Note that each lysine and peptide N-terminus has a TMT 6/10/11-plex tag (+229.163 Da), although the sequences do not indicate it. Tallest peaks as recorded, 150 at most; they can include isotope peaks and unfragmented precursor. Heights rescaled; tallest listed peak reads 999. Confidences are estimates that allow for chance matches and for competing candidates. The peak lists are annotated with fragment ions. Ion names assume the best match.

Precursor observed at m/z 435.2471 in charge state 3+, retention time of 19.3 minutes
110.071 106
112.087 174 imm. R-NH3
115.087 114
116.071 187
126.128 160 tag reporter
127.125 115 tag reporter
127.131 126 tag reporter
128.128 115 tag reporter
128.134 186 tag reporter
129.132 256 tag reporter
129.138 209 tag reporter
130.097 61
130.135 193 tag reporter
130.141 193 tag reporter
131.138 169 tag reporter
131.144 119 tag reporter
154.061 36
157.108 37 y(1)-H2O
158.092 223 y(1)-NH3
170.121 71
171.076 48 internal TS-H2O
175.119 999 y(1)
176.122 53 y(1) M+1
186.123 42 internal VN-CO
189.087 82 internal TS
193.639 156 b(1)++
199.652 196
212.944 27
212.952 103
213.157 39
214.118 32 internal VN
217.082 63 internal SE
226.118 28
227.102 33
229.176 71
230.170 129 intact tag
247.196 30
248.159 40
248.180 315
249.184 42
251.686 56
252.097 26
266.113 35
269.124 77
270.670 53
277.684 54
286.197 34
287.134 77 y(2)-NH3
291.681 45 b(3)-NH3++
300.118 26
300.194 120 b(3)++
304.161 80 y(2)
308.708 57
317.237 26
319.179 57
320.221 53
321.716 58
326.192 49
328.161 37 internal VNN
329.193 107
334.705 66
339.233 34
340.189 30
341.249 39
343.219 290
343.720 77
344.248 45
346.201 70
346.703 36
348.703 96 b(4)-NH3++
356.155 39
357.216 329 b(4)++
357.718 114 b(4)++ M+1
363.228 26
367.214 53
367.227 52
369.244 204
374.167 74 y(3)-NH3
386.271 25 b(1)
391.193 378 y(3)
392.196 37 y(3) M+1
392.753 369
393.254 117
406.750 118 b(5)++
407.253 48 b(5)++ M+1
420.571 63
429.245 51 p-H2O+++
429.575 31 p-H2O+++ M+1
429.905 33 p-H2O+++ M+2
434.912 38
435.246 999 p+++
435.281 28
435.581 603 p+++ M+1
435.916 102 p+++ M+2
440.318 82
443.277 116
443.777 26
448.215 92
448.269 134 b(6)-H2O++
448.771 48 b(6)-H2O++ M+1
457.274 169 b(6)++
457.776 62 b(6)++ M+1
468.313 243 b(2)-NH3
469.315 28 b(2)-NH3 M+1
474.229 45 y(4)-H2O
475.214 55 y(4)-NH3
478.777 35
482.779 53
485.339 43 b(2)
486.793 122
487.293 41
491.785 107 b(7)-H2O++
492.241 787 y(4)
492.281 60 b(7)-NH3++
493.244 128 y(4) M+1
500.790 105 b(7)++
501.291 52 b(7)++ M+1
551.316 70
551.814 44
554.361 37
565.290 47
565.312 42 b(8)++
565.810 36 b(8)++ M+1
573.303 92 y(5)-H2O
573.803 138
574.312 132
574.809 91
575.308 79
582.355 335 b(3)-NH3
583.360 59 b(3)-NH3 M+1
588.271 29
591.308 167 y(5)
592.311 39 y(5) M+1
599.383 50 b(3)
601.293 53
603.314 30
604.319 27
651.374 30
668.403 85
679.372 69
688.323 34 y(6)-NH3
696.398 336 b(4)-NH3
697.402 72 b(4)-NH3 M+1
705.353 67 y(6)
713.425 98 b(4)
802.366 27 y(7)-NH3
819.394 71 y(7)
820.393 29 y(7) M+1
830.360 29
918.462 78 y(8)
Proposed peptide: RVNNVTSER - confident, 99%
Chemical formula: C50[13C]4H95N18[15N]O18 | Mass error: -0.9 ppm | Source protein: Nebulin (NEB, F6U1P4) | Organism: Equus caballus | Neutral mass: 1302.719 Da

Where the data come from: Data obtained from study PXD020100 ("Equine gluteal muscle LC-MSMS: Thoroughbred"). The sample analysed here came from Equus caballus. Snap-frozen gluteus medius lysed in RIPA with protease inhibitors, FASP trypsin digestion, TMT11 labelling, fractionation, 125 min PepMap RSLC nanoLC, Q Exactive HF-X, top-20 HCD (120k MS1, 45k MS2). The sample: strain: Thoroughbred; material: gluteus medius muscle; mixed groups: 5 RER-susceptible and 5 control horses in one TMT11 multiplex. Enzymatic digestion was performed using trypsin.